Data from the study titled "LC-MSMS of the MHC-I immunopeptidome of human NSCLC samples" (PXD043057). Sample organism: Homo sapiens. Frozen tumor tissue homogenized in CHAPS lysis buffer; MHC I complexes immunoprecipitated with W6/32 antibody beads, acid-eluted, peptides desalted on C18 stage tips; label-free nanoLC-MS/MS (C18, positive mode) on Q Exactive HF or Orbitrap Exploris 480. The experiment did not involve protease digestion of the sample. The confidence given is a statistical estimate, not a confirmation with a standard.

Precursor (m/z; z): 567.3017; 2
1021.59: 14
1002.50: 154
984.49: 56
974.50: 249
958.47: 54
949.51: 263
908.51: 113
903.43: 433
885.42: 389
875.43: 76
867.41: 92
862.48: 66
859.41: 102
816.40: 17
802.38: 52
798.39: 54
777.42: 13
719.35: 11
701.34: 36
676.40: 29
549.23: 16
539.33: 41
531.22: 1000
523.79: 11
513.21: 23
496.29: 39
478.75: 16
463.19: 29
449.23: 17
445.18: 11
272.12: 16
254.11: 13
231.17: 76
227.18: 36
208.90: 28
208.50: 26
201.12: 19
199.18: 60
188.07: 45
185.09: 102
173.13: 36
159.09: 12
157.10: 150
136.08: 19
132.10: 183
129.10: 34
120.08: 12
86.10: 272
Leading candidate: SPSWRSTTVL
Conf.: near certain, 99%
Other candidates: nothing close
Formula: C50H80N14O16; Monoisotopic mass: 1132.5877 Da; Intensity explained: 58%; Cleavages seen: 8 of 9; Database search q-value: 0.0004; Observed mass: 1132.589 Da; Order not shown by the fragments: R5-S6
Peaks accounted for: 132.10 = y(1) | 231.17 = y(2) | 676.40 = y(6) | 862.48 = y(7) | 949.51 = y(8) | 523.79 = y(9)++ | 185.09 = b(2) | 272.12 = b(3) | 701.34 = b(6) | 802.38 = b(7) | 903.43 = b(8) | 1002.50 = b(9) | 254.11 = b(3)-H2O | 885.42 = b(8)-H2O | 984.49 = b(9)-H2O | 157.10 = a(2) | 875.43 = a(8) | 974.50 = a(9) | 173.13 = internal-TV-CO | 201.12 = internal-TV | 86.10 = imm. L/I | 159.09 = imm. W